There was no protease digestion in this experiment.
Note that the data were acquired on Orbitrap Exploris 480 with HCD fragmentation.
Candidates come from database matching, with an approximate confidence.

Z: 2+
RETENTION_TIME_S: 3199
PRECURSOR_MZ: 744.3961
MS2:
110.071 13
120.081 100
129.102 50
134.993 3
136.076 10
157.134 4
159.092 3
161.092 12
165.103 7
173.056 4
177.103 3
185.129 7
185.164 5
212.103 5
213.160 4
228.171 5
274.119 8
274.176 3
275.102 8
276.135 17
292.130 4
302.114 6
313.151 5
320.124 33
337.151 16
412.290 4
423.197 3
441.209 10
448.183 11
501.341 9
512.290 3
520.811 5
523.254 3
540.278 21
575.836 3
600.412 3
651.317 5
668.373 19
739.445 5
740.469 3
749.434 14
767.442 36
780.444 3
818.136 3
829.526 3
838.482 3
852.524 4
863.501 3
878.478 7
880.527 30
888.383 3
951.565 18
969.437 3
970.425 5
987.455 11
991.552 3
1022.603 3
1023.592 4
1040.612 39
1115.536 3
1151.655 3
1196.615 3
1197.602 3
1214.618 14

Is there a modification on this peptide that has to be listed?
The answer is no.

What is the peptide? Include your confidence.
DGFQPNTQVKVIAA
How sure: 99%

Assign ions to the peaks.
120.081  immonium F
1040.612  y10+
320.124  b3+
540.278  int PNTQV
668.373  int PNTQVK
276.135  int FQ
1214.618  b11+
161.092  y2+
448.183  b4+
987.455  b9+
441.209  int QPNT
501.341  y5+
185.129  int IA
302.114  b3-H2O+
970.425  b9-NH3+
212.103  int PN
185.164  int VI-CO
313.151  int PNT
228.171  int VK
520.811  y10++
173.056  b2+
157.134  int IA-CO
213.160  int VI
1023.592  y10-NH3+
412.290  int KVIA
292.130  a3+
600.412  y6+
888.383  b8+
1197.602  b11-NH3+
969.437  b9-H2O+
274.176  y3+
1196.615  b11-H2O+
575.836  y11-H2O++
1022.603  y10-H2O+

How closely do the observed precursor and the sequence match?
The mass error is -0.2 ppm, as the calculated m/z is 744.3963.